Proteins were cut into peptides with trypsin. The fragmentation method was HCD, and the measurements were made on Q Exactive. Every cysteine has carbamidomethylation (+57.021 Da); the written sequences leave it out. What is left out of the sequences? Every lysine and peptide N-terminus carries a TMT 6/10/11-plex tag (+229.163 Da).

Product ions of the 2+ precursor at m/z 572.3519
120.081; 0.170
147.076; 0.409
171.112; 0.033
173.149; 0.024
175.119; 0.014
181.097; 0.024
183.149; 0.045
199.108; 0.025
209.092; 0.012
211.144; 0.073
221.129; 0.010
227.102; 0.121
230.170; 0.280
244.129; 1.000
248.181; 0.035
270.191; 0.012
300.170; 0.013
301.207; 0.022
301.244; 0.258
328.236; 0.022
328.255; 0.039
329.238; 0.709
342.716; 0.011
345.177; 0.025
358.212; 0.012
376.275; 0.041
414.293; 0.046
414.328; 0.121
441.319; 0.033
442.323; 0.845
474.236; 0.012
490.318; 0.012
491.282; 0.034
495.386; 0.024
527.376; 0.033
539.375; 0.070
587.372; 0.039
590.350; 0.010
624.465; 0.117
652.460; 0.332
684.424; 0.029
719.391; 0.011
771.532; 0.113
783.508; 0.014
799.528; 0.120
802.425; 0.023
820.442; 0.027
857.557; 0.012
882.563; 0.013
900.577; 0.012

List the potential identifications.
VIPLFTPQ (confidence 0.99)

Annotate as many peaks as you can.
| m/z | ion |
|---|---|
| 147.076 | y1 |
| 244.129 | y2 |
| 345.177 | y3 |
| 329.238 | b1 |
| 442.323 | b2 |
| 539.375 | b3 |
| 652.460 | b4 |
| 799.528 | b5 |
| 900.577 | b6 |
| 227.102 | y2-NH3 |
| 474.236 | y4-H2O |
| 882.563 | b6-H2O |
| 301.244 | a1 |
| 414.328 | a2 |
| 624.465 | a4 |
| 771.532 | a5 |
| 171.112 | int(TP-CO) |
| 181.097 | int(TP-H2O) |
| 183.149 | int(IP-CO) |
| 199.108 | int(TP) |
| 211.144 | int(IP) |
| 358.212 | int(PLF) |
| 120.081 | F immonium |
| 230.170 | intact tag |